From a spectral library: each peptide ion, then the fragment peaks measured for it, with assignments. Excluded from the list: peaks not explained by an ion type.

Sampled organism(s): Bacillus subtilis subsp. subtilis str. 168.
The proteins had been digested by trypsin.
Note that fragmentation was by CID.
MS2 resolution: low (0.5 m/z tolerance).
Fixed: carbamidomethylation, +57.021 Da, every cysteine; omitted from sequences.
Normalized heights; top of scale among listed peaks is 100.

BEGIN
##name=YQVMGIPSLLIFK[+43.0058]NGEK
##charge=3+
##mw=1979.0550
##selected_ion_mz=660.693
m/z;Rel. Int. %;Annotation
1288.86;15;y11
1102.68;57;b10
991.65;16;y8
989.55;65;b9
878.56;64;y7
861.60;22;y7-NH3
858.49;25;b8-H2O
852.82;15;b15²⁺
845.18;72;y15²⁺
795.62;32;y14²⁺
766.58;23;y6+i
765.47;100;y6
692.42;64;b6
644.85;37;y11²⁺
618.38;45;y5
608.69;26;b11²⁺
551.89;35;b10²⁺
486.35;35;b9-H2O²⁺
447.29;32;y4
391.15;22;b3
292.10;24;b2
END
Match probability: 90%